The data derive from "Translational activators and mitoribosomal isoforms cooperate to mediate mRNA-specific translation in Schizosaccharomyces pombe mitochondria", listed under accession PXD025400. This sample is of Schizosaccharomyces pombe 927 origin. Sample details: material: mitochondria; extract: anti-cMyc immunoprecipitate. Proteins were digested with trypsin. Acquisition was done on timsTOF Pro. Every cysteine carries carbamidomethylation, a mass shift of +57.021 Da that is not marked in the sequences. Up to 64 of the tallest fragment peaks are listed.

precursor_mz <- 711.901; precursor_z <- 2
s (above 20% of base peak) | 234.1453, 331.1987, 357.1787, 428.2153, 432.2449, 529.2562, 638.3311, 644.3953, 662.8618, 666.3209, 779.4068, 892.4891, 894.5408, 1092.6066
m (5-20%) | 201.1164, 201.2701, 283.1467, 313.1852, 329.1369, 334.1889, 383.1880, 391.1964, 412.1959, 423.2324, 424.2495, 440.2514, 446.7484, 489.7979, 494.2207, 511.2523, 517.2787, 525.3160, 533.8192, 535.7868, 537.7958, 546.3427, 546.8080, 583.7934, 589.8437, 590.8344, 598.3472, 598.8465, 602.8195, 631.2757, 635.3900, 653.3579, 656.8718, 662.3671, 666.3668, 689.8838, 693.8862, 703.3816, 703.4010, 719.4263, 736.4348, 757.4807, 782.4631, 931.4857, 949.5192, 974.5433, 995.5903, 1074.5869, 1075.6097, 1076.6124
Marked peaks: y2 = 234.15 | y3-18 = 313.19 | y3 = 331.20 | b3 = 357.18 | int(ATHI) = 423.23 | b4 = 428.22 | y4 = 432.24 | b8^2+ = 446.75 | b5-18 = 511.25 | b5 = 529.26 | y10^2+ = 533.82 | b10-18^2+ = 537.80 | b10^2+ = 546.81 | a6 = 638.33 | y6 = 644.40 | y12-18^2+ = 653.36 | y12^2+ = 662.37 | b6 = 666.32 | p-17^2+ = 703.38 | y7 = 757.48 | b7 = 779.41 | b8 = 892.49 | y8 = 894.54 | y9 = 995.59 | b10-18 = 1074.59 | b10 = 1092.61
Interpretation: VEQATHILVTPSK
Match confidence: confident
Modifications: none | Bond coverage: 10 of 12 | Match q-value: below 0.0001 | Taxon: Schizosaccharomyces pombe | Precursor neutral mass: 1421.787 Da | Order taken from the database: E2-Q3, S12-K13